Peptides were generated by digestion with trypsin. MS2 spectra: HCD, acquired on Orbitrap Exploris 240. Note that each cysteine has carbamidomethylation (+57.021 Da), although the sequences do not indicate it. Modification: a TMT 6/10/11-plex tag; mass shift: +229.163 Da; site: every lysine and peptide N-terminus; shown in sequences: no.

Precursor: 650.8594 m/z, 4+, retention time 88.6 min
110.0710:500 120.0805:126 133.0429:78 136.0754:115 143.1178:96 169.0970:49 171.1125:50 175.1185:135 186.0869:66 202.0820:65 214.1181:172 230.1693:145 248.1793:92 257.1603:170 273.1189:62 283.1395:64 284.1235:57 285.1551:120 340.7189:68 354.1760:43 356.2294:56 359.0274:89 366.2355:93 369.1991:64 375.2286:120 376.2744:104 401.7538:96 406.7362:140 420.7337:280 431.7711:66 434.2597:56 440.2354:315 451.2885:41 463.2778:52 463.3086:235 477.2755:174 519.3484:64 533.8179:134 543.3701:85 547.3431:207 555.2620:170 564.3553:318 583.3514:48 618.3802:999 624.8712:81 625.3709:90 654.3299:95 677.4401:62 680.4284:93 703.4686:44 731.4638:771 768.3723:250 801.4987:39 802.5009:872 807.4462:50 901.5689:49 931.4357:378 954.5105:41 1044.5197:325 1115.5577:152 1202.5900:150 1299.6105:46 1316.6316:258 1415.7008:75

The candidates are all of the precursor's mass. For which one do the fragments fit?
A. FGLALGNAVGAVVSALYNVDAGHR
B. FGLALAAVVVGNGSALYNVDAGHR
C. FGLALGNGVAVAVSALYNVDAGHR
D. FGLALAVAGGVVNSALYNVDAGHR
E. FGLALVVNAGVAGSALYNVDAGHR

It is D, FGLALAVAGGVVNSALYNVDAGHR.

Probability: 99%
Fragment ions: imm H = 110.0710, imm F = 120.0805, imm Y = 136.0754, internal GL-CO = 143.1178, internal GL = 171.1125, y1 = 175.1185, internal AGG = 186.0869, internal NS = 202.0820, internal VN = 214.1181, cleaved tag = 230.1693, internal NSA = 273.1189, internal VAGG = 285.1551, y3 = 369.1991, b2 = 434.2597, y4 = 440.2354, a3 = 519.3484, b3 = 547.3431, y5 = 555.2620, b4 = 618.3802, y6 = 654.3299, a5 = 703.4686, b5 = 731.4638, y7 = 768.3723, b6 = 802.5009, b7 = 901.5689, y8 = 931.4357, y9 = 1044.5197, y10 = 1115.5577, y11 = 1202.5900, y12-NH3 = 1299.6105, y12 = 1316.6316, y13 = 1415.7008